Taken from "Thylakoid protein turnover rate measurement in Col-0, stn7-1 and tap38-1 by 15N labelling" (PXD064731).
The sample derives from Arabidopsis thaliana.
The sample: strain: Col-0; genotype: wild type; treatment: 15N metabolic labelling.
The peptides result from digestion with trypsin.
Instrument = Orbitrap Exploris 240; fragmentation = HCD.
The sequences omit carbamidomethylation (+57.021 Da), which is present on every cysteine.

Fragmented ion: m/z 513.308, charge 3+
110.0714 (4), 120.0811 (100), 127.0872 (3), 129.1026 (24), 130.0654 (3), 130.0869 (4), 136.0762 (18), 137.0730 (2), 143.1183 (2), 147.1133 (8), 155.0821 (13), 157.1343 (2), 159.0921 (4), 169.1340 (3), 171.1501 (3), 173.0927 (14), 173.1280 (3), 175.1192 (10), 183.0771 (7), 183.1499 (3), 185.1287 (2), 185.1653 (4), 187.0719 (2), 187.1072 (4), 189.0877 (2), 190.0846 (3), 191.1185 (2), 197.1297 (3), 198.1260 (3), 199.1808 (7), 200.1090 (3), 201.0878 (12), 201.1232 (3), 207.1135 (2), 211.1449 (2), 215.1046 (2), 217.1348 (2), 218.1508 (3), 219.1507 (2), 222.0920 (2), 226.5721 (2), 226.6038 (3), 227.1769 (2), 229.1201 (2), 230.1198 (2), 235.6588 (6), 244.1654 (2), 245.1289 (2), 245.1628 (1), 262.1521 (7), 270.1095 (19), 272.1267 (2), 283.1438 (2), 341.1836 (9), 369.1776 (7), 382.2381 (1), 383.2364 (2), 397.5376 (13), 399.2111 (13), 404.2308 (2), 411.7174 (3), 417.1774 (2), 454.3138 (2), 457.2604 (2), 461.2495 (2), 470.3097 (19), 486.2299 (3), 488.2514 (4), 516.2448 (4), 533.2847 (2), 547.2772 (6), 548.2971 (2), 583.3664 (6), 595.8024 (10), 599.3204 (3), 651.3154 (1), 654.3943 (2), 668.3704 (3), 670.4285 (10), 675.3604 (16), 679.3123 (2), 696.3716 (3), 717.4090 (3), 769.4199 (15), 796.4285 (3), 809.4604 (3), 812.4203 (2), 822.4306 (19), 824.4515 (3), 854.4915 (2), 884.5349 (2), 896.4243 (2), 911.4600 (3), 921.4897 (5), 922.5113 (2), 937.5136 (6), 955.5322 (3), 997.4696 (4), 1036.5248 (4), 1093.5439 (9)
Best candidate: RALLEADVSLPVVR
P(correct): 90%
Close rivals: none found
Monoisotopic mass: 1536.8988 Da
Share of listed intensity explained: 14%
Bonds covered: 8 of 13
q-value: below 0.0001
Observed mass: 1536.902 Da
Stretches of unproven order: R1-L4, P11-V13
Fragment matches:
175.1192 y1
470.3097 y4
235.6588 y4(2+)
670.4285 y6
884.5349 y8
454.3138 b4
583.3664 b5
654.3943 b6
769.4199 b7
955.5322 b9
219.1507 b4-17(2+)
937.5136 b9-18
Likely interfering peptide: EAFPGDVFYLHSR, charge 3, m/z 513.25; its peaks: b2 201.0878, y2 262.1521, y3 399.2111, y5 675.3604, y6 822.4306, y8 1036.5248, y9 1093.5439